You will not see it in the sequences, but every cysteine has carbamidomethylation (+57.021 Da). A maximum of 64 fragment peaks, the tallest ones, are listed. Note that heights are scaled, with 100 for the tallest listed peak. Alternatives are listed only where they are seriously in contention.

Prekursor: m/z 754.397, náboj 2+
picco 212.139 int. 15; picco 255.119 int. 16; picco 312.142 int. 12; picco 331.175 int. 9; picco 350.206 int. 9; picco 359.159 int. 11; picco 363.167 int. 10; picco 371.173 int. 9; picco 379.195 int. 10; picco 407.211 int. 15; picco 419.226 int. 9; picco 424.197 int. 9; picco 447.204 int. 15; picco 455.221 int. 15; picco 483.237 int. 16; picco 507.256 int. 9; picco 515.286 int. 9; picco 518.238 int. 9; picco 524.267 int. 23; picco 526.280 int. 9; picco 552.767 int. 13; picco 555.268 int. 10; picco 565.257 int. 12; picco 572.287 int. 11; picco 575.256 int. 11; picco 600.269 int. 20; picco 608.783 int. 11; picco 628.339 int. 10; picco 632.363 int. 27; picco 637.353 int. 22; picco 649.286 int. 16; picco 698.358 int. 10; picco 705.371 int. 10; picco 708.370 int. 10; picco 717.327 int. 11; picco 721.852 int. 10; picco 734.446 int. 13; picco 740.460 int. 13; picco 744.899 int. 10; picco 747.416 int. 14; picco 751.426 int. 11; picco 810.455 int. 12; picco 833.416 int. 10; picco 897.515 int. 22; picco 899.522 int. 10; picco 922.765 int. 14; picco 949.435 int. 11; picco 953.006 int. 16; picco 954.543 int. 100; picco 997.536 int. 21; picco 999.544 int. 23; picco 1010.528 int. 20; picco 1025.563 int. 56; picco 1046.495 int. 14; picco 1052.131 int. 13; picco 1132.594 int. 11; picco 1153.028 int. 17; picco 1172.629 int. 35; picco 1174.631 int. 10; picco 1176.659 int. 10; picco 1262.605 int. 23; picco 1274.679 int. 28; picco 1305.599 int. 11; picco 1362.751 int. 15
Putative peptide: FSTFAGFLLFETK (prob. 99%)
Mods: none; Calculated mass: 1506.7759 Da; Cleavages seen: 6 of 12; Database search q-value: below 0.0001; Order taken from the database: F1-T3, F7-L8, F10-K13
Peaks accounted for: 954.54 [y8], 1025.56 [y9], 1172.63 [y10], 524.27 [y4], 637.35 [y5], 897.52 [y7], 628.34 [y11-H2O 2+]

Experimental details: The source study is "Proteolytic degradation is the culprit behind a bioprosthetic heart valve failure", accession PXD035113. This sample is of Homo sapiens origin. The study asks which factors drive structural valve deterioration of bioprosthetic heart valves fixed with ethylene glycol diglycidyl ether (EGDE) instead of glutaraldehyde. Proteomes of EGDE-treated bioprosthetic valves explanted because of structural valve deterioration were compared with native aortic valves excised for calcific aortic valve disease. The peptides come from proteins digested with trypsin. Instrument | maXis.